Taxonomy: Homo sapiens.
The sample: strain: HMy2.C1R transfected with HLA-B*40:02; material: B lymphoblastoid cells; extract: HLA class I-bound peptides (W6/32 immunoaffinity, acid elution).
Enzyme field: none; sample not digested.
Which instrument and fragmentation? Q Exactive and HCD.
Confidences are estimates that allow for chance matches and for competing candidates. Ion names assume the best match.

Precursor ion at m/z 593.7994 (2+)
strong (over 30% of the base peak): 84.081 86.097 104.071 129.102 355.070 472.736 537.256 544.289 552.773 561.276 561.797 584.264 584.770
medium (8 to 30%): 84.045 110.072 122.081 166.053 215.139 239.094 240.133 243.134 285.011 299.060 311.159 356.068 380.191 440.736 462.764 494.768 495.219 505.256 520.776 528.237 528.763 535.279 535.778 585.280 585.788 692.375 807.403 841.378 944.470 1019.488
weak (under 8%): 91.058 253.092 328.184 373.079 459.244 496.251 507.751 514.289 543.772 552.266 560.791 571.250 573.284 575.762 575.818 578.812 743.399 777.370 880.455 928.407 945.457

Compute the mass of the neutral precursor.
The expression (m/z − 1.00728) × 2 evaluates to 1185.584 Da.

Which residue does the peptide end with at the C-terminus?
Residue: leucine or isoleucine (L/I).

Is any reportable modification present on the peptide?
Yes, namely oxidation on M8.

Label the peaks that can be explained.
imm E-H2O = 84.045, imm K-NH3 = 84.081, imm L/I = 86.097, imm H = 110.072, a2 = 215.139, b2 = 243.134, b3 = 380.191, y7-CH4SO++ = 440.736, y7++ = 472.736, b4 = 495.219, y8-CH4SO++ = 505.256, y8++ = 537.256, prec-CH4SO++ = 561.797, prec-NH3++ = 585.280, y5 = 692.375, y6 = 807.403, y7 = 944.470

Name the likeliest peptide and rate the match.
1) IEHDKREM[Oxidation]I [99%]

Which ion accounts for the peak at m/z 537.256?
What appears at m/z 537.256 is y8++, namely the last 8 residues (EHDKREMI), charge 2+.

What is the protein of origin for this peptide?
Rap1 GTPase-GDP dissociation stimulator 1 (RAP1GDS1, P52306), residues 236 to 244.

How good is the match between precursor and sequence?
Compared with the calculated m/z (593.7979), the error amounts to +2.6 ppm.